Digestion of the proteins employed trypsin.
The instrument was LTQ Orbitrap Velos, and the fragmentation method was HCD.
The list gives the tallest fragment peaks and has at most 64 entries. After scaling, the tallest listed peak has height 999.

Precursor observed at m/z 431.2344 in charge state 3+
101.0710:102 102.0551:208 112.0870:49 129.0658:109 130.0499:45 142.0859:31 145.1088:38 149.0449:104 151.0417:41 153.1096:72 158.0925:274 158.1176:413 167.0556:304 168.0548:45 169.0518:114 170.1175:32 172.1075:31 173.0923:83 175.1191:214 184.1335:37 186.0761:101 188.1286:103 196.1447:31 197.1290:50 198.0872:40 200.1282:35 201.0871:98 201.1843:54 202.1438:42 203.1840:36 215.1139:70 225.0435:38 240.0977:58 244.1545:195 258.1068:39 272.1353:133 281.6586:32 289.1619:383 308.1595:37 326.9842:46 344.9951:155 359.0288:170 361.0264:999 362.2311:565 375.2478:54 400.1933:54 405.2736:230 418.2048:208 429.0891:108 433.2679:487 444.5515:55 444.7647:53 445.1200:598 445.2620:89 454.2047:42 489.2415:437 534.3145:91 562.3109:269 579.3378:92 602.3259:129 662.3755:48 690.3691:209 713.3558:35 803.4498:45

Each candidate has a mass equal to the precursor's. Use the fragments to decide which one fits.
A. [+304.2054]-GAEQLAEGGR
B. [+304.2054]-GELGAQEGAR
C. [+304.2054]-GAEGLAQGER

[+304.2054]-GAEQLAEGGR, listed as A. b and y ions matched: 10 for A, 2 for B and 6 for C.

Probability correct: 99%
Peak identities:
Imm-Q	101.0710
Imm-E	102.0551
Imm-R-NH3	112.0870
y1-NH3+	158.0925
y1+	175.1191
y4-NH3++	201.0871
y2-NH3+	215.1139
internal EQ-H2O	240.0977
internal EQ	258.1068
y3-NH3+	272.1353
y3+	289.1619
b1+	362.2311
y4-H2O+	400.1933
a2+	405.2736
y4+	418.2048
b2+	433.2679
y5+	489.2415
a3+	534.3145
b3+	562.3109
y6+	602.3259
a4+	662.3755
b4+	690.3691
y7-NH3+	713.3558
b5+	803.4498